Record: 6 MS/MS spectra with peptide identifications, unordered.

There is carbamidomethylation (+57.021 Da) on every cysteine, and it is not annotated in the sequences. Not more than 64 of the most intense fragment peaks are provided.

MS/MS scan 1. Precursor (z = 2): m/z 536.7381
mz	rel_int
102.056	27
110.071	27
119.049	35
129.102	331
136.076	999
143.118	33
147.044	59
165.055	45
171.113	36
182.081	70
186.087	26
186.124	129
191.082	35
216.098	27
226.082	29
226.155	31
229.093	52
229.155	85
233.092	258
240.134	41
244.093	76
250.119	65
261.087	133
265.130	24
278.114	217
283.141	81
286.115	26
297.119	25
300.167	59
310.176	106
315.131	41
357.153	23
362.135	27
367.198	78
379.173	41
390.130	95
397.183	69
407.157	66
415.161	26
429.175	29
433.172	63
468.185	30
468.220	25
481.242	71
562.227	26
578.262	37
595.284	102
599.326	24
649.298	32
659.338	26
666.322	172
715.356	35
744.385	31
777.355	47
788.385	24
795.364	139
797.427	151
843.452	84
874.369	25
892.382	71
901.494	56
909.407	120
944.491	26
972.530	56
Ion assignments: y1 (182.08), y2 (310.18), y3 (367.20), y4 (481.24), y5 (595.28), y6 (666.32), y7 (795.36), y8 (909.41), b2 (278.11), b3 (407.16), y5-NH3 (578.26), y6-NH3 (649.30), y7-H2O (777.36), y8-NH3 (892.38), b2-NH3 (261.09), b3-NH3 (390.13), b8-NH3 (874.37), a2 (250.12), internal AN (186.09), internal GK (186.12), internal NE-CO (216.10), internal NE-H2O (226.08), internal NN (229.09), internal NE (244.09), internal NNG (286.12), internal NEA-H2O (297.12), internal NGK (300.17), internal NEA (315.13), internal ANNG (357.15), internal NEAN (429.18), immonium E (102.06), immonium Y (136.08)
Call: YNEANNGKY
Conf.: 99%
Share of listed intensity explained: 62% | Measured neutral mass: 1071.462 Da

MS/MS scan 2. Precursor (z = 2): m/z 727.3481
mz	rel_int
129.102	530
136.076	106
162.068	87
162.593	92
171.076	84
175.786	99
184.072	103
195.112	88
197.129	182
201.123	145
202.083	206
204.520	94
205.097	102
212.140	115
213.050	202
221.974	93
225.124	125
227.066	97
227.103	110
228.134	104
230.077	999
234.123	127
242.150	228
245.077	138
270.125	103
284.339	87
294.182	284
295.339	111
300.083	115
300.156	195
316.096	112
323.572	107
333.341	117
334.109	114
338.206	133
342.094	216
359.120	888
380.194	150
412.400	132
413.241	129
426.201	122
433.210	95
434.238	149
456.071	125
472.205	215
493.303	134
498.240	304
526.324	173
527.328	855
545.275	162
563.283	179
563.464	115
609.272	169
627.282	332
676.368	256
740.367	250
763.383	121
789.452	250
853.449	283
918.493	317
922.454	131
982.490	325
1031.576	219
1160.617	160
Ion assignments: y2 (294.18), y4 (498.24), y5 (627.28), y6 (740.37), y7 (853.45), y8 (982.49), b2 (230.08), b3 (359.12), b4 (472.21), y4-CH4SO (434.24), y5-CH4SO (563.28), y5-H2O (609.27), y6-CH4SO (676.37), y7-CH4SO (789.45), y8-CH4SO (918.49), y9-CH4SO (1031.58), y10-CH4SO (1160.62), b2-NH3 (213.05), b3-NH3 (342.09), a2 (202.08), internal IEG (300.16), internal EGM(+15.99)-H2O (316.10), internal EGM(+15.99) (334.11), internal LIEG (413.24)
Call: NDELELIEGM(+15.99)KF
Conf.: 99%
Share of listed intensity explained: 53% | Protein: Chaperonin homolog Hsp-60, mitochondrial (hsp-60, P50140) | Position in protein: 199-210 | Species: Caenorhabditis elegans | Measured neutral mass: 1452.682 Da

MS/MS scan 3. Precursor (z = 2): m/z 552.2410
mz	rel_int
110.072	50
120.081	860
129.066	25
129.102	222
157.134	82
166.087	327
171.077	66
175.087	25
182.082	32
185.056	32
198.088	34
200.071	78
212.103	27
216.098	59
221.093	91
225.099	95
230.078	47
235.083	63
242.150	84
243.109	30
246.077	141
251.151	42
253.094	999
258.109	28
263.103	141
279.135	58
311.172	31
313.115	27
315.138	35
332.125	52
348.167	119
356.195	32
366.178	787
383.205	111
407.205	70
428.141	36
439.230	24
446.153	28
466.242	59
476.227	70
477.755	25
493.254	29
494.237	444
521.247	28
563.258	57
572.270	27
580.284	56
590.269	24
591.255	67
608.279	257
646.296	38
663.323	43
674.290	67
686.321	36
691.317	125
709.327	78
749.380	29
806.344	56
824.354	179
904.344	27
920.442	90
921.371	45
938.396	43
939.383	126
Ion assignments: y1 (166.09), b2 (253.09), b3 (366.18), b4 (494.24), b5 (608.28), b6 (709.33), b7 (824.35), b8 (938.40), y2-NH3 (263.10), b2-H2O (235.08), b3-H2O (348.17), b4-H2O (476.23), b5-H2O (590.27), b5-NH3 (591.26), b6-H2O (691.32), b7-H2O (806.34), b8-NH3 (921.37), a2 (225.10), a4 (466.24), a5 (580.28), internal NT-H2O (198.09), internal NT (216.10), internal DN (230.08), internal LQ (242.15), internal QN (243.11), internal HL (251.15), internal LQN (356.20), internal HLQN (493.25), immonium H (110.07), immonium F (120.08)
Call: DHLQNTDNF
Conf.: 99%
Share of listed intensity explained: 73% | Protein: ATP-dependent RNA helicase (B0511.6, O61815) | Position in protein: 203-211 | Species: Caenorhabditis elegans | Measured neutral mass: 1102.467 Da

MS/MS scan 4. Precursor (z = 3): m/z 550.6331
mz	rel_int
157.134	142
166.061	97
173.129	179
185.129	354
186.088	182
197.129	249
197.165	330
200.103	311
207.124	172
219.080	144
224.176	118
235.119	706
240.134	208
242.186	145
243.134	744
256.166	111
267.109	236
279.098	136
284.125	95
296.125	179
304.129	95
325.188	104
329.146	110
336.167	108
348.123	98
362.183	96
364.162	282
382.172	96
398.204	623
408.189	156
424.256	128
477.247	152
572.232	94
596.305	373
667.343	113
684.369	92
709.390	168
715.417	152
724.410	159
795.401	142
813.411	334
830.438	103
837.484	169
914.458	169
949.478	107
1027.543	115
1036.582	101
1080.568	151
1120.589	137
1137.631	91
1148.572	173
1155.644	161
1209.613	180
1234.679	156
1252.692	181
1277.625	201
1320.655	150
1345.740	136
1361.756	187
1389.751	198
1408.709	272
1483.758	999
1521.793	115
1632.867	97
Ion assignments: y3 (398.20), y5 (596.31), y6 (709.39), y7 (837.48), y9 (1080.57), y10 (1209.61), y12 (1408.71), y13 (1521.79), b2 (242.19), b6 (684.37), b7 (813.41), b10 (1155.64), b11 (1252.69), b12 (1389.75), y2-H2O (243.13), y4-H2O (477.25), y11-NH3 (1320.66), b2-H2O (224.18), b4-NH3 (424.26), b6-NH3 (667.34), b7-H2O (795.40), b9-H2O (1036.58), b10-H2O (1137.63), b11-H2O (1234.68), a12 (1361.76), internal AQE (329.15), internal TPH (336.17), internal PHE (364.16)
Call: KLAQENEKLTPHEL
Conf.: 99%
Share of listed intensity explained: 45% | Protein: Alpha-2-macroglobulin RAP C-terminal domain-containing protein (5N226, G5EF26) | Position in protein: 228-241 | Species: Caenorhabditis elegans | Measured neutral mass: 1648.877 Da

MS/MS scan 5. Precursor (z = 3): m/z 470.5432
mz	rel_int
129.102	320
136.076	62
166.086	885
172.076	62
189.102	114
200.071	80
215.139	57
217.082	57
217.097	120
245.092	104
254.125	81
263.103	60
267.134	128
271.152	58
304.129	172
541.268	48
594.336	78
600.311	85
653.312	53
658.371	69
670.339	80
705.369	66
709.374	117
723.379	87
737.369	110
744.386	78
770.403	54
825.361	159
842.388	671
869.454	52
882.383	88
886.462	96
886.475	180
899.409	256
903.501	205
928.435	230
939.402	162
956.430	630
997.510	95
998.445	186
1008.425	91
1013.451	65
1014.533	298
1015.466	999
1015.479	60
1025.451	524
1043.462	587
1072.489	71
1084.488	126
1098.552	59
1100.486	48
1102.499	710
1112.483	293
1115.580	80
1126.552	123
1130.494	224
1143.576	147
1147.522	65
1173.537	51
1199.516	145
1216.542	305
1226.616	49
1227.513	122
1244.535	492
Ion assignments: y1 (166.09), b2 (271.15), b5 (670.34), b7 (842.39), b8 (899.41), b9 (956.43), b10 (1043.46), b11 (1130.49), b12 (1244.54), y2-NH3 (263.10), b2-NH3 (254.13), b5-NH3 (653.31), b7-NH3 (825.36), b8-NH3 (882.38), b9-NH3 (939.40), b10-H2O (1025.45), b11-H2O (1112.48), b12-NH3 (1227.51), a9 (928.44), a10 (1015.47), a11 (1102.50), a12 (1216.54)
Call: NRQDRGDGGSSNF
Conf.: 99%
Share of listed intensity explained: 64% | Protein: ATP-dependent RNA helicase laf-1 (laf-1, D0PV95) | Position in protein: 124-136 | Species: Caenorhabditis elegans | Measured neutral mass: 1408.608 Da

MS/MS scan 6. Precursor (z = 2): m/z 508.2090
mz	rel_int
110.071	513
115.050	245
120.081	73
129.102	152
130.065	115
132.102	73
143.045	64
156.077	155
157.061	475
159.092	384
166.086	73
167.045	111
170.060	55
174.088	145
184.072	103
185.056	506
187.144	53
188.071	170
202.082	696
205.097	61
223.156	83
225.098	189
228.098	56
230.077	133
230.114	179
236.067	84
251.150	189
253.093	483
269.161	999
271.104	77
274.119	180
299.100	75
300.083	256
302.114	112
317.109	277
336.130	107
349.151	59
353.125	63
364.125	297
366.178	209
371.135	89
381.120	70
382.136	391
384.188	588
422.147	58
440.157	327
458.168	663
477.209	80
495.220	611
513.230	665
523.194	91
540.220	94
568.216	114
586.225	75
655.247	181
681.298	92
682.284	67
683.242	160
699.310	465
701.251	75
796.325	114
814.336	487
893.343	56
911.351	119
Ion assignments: y1 (132.10), y2 (269.16), y3 (384.19), y4 (513.23), y5 (699.31), y6 (814.34), b2 (202.08), b3 (317.11), y2-H2O (251.15), y3-H2O (366.18), y4-H2O (495.22), y5-H2O (681.30), y6-H2O (796.33), y7-NH3 (911.35), b2-H2O (184.07), b2-NH3 (185.06), b3-H2O (299.10), b3-NH3 (300.08), a2 (174.09), internal DH-CO (225.10), internal ND (230.08), internal DH (253.09), internal DW-CO (274.12), internal DW (302.11), internal EDH-H2O (364.13), internal EDH (382.14), internal WEDH (568.22), immonium H (110.07), immonium W (159.09)
Call: SNDWEDHL
Conf.: 99%
Share of listed intensity explained: 67% | Protein: Heat shock protein 90 (hsp-90, Q18688) | Position in protein: 288-295 | Species: Caenorhabditis elegans | Measured neutral mass: 1014.403 Da

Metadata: The sample comes from Caenorhabditis elegans. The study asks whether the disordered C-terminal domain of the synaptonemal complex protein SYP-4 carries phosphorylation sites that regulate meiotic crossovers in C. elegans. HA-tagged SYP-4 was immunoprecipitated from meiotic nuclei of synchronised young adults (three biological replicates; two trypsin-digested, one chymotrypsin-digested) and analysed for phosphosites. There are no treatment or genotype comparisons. Meiotic nuclei isolated from young adults; anti-HA immunoprecipitation of SYP-4::HA, SDS-PAGE, in-gel trypsin or chymotrypsin digestion; nanoLC C18 (HSS T3) coupled to Orbitrap Fusion Lumos, positive mode, data-dependent MS/MS; Mascot search with phospho (STY). The proteins had been digested by chymotrypsin.